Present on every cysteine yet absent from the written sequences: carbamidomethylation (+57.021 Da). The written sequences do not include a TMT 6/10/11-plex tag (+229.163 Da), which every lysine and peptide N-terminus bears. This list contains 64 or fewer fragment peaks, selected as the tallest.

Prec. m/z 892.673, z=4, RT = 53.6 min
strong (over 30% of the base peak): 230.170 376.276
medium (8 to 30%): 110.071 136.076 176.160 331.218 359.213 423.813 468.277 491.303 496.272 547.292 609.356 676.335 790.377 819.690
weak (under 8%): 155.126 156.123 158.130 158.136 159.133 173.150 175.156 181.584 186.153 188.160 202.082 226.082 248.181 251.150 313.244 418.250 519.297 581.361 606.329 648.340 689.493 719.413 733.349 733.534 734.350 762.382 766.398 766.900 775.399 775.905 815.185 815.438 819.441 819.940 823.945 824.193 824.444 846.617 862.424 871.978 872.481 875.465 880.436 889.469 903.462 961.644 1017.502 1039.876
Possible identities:
1. EHIS(+79.97)S(+79.97)DKENS(+79.97)PNNNNNNDLKK	tentative
Precursor neutral mass: 3566.663 Da
Peaks accounted for:
tag ion: 230.170
y1: 376.276
b1: 359.213
b2: 496.272
imm H: 110.071
a1: 331.218
y3(2+): 423.813
a2: 468.277
b3: 609.356
y3: 846.617
y11(2+) 13C: 872.481
y2: 733.534
y11(2+): 871.978
y4: 961.644
a3: 581.361

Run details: In terms of species, the sample is from Plasmodium falciparum 3D7. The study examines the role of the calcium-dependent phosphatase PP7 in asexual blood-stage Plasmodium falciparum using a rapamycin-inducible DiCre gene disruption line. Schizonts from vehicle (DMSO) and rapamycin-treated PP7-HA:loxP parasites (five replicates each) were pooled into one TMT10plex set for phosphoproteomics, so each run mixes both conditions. The sample: strain: 3D7 DiCre PP7-HA:loxP; material: schizonts (saponin-lysed parasite pellet); medium: RPMI 1640 with Albumax II in human erythrocytes; extract: SMOAC phosphopeptide enrichment, basic reversed-phase fractionation; tmt channels: vehicle (DMSO) vs rapamycin-induced PP7 disruption, 5 each; fraction: fraction 4. The protein sample was treated with trypsin for digestion. The instrument was Orbitrap Eclipse, and the fragmentation method was HCD.